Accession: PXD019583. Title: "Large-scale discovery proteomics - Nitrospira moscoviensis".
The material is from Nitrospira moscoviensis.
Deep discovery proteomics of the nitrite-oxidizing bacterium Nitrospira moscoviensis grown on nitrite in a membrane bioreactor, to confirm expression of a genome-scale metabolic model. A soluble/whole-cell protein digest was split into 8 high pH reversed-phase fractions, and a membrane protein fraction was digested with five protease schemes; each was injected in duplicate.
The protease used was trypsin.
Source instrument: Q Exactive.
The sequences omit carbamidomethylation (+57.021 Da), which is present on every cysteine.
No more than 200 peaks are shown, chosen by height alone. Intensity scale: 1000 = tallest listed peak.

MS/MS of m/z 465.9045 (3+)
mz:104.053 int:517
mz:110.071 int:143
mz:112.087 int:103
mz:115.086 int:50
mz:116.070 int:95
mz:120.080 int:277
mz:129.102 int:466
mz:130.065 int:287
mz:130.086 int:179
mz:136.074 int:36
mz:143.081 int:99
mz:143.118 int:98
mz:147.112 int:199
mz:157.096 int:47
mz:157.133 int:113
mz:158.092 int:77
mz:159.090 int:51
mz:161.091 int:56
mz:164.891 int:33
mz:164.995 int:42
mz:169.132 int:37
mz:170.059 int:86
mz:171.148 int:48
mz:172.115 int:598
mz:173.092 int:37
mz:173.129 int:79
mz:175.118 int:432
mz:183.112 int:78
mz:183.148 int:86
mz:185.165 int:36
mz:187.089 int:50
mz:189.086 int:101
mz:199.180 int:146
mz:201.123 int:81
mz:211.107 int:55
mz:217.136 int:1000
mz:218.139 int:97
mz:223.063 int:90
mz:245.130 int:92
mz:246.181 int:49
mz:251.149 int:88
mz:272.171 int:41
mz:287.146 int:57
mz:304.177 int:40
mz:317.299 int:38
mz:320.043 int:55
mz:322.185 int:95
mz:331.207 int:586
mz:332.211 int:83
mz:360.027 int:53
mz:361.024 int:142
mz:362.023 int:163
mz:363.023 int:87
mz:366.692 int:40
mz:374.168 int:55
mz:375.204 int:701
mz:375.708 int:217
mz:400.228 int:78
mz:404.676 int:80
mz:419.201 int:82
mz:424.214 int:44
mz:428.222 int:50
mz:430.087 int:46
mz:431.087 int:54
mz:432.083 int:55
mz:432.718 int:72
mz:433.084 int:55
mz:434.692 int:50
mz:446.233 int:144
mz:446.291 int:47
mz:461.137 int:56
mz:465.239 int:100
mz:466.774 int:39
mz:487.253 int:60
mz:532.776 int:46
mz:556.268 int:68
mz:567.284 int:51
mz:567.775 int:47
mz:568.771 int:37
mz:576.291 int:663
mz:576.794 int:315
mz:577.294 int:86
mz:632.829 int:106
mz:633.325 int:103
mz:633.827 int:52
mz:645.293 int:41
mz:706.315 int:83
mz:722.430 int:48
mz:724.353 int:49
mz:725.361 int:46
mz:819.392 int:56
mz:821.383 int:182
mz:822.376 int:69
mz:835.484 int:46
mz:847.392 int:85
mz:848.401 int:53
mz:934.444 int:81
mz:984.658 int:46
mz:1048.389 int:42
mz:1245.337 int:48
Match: MISTVDFRN(deam)GVR, probability 99%
Modified residues: deamidation on N9
Precursor mass error: -4.3 ppm
Bonds covered: 8 of 11
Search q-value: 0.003
Protein: Elongation factor P (efp, A0A0K2GC09)
Protein positions: 1-12
Taxon: Nitrospira moscoviensis
Peaks accounted for: 175.118 [y1]; 331.207 [y3]; 446.233 [y4]; 375.204 [y6²⁺]; 432.718 [y7²⁺]; 532.776 [y9²⁺]; 576.291 [y10²⁺]; 632.829 [y11²⁺]; 245.130 [b2]; 158.092 [y1-NH3]; 428.222 [y4-H2O]; 366.692 [y6-NH3²⁺]; 567.284 [y10-H2O²⁺]; 567.775 [y10-NH3²⁺]; 217.136 [a2]; 129.102 [GV-CO internal]; 157.096 [GV internal]; 161.091 [ST-CO internal]; 173.129 [IS-CO internal]; 183.112 [IS-H2O internal]; 189.086 [ST internal]; 201.123 [IS internal]; 304.177 [FR internal]; 419.201 [DFR internal]; 104.053 [Imm-M]; 112.087 [Imm-R-NH3]; 120.080 [Imm-F]; 218.139 [a2+i]; 332.211 [y3+i]; 375.708 [y6²⁺+i]; 576.794 [y10²⁺+i]; 577.294 [y10²⁺+2i]